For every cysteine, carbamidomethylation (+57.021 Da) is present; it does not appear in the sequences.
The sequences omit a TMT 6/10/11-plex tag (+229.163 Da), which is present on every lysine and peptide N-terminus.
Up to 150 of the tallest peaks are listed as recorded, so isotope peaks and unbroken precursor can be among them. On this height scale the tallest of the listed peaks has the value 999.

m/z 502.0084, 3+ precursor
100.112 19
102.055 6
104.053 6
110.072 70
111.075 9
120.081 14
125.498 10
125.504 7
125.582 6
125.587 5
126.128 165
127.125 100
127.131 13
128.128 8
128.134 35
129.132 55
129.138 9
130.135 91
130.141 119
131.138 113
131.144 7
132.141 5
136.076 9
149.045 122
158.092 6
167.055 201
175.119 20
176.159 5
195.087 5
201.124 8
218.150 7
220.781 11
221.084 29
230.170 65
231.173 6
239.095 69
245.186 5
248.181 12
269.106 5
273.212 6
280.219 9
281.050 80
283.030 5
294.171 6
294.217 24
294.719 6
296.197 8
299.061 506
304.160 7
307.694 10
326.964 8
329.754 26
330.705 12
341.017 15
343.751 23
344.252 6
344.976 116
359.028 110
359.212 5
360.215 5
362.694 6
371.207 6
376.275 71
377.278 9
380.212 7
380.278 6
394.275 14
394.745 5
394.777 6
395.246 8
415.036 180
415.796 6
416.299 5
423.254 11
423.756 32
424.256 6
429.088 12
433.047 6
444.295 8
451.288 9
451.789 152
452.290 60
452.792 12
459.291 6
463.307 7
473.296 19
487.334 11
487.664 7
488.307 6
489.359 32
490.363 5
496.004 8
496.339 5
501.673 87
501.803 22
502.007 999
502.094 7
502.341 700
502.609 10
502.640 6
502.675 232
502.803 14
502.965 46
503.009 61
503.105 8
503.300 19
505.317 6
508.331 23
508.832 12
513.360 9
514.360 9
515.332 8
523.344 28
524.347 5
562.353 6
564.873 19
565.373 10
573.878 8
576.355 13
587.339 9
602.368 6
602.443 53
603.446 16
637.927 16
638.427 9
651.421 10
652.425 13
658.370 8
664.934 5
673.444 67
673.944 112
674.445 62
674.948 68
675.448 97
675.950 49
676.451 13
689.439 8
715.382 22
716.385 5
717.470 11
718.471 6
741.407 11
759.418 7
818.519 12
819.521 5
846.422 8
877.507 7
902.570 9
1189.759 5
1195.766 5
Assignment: KVTDIIK
Probability: 0.99
PTMs: only the fixed ones
Formula: C61[13C]12H129N12[15N]3O17
Calculated mass: 1503.0005 Da
Error: +1.9 ppm
Explained intensity: 54%
Backbone bonds with an ion: 6 of 6
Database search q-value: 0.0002
What each peak is: {"126.13": "reporter ion", "127.13": "reporter ion", "127.13": "reporter ion", "128.13": "reporter ion", "128.13": "reporter ion", "129.13": "reporter ion", "129.14": "reporter ion", "130.14": "reporter ion", "130.14": "reporter ion", "131.14": "reporter ion", "131.14": "reporter ion", "132.14": "reporter ion M+1", "230.17": "intact tag", "231.17": "intact tag M+1", "245.19": "y2++", "294.22": "b1++", "294.72": "b1++ M+1", "343.75": "b2++", "344.25": "b2++ M+1", "376.28": "y1", "377.28": "y1 M+1", "394.28": "b3++", "394.78": "b3++ M+1", "451.79": "b4++", "452.29": "b4++ M+1", "452.79": "b4++ M+2", "489.36": "y2", "490.36": "y2 M+1", "496.00": "precursor-H2O+++", "496.34": "precursor-H2O+++ M+1", "502.01": "precursor+++", "502.34": "precursor+++ M+1", "502.68": "precursor+++ M+2", "503.01": "precursor+++ M+3", "508.33": "b5++", "508.83": "b5++ M+1", "564.87": "b6++", "565.37": "b6++ M+1", "602.44": "y3", "603.45": "y3 M+1", "717.47": "y4", "718.47": "y4 M+1", "818.52": "y5", "819.52": "y5 M+1", "902.57": "b4"}

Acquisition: Species sampled: Oceanidesulfovibrio marinus. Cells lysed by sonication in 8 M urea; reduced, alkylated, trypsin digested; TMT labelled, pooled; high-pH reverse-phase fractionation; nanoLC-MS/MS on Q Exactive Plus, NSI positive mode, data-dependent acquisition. Experimental condition: run type: fraction series; strain: CS1; material: cells. The proteins underwent trypsin digestion. Spectra were acquired by HCD fragmentation; the instrument was Q Exactive Plus.